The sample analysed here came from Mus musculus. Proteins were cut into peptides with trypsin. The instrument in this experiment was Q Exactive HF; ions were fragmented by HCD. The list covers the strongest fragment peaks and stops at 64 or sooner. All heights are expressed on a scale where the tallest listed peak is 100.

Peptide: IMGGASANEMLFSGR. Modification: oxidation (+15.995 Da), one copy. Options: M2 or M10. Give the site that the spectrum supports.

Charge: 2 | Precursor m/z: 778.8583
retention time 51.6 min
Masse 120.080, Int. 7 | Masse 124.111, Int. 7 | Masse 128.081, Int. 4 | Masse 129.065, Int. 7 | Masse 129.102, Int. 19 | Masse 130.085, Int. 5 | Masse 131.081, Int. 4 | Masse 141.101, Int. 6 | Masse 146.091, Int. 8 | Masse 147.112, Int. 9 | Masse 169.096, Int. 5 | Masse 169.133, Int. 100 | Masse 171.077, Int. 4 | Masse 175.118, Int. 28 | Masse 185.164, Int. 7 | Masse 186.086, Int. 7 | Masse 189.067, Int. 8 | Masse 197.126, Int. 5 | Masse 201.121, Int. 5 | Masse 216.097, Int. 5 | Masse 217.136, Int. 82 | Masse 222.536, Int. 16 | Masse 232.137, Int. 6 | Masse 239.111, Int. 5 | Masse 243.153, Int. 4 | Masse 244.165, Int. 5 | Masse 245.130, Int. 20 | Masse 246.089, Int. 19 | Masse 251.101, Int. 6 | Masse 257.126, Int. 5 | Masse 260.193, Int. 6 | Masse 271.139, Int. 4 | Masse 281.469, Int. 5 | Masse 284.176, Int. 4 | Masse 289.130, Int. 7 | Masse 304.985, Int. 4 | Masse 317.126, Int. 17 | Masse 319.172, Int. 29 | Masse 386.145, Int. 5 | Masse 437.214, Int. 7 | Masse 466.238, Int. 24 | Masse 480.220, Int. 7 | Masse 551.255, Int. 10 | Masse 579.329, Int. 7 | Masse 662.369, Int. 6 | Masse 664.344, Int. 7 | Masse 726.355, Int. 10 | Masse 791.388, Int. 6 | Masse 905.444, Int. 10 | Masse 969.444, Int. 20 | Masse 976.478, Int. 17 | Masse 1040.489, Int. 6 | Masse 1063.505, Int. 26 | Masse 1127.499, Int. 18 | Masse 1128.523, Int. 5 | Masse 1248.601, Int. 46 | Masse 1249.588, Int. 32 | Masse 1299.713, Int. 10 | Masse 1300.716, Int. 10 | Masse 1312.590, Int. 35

M10 bears the modification, and the peptide is IMGGASANEM(+15.99)LFSGR. M10 accounts for b2 at 245.130, y8 at 969.444 and y13 at 1312.590, which M2 cannot do.

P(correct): 99%
Ions assigned: 120.080: imm F, 175.118: y1, 186.086: internal GGA, 216.097: internal GAS, 217.136: a2, 232.137: y2, 245.130: b2, 246.089: internal MGG, 317.126: internal MGGA, 319.172: y3, 466.238: y4, 579.329: y5, 726.355: y6, 905.444: y8-CH4SO, 969.444: y8, 976.478: y9-CH4SO, 1040.489: y9, 1063.505: y10-CH4SO, 1127.499: y10, 1312.590: y13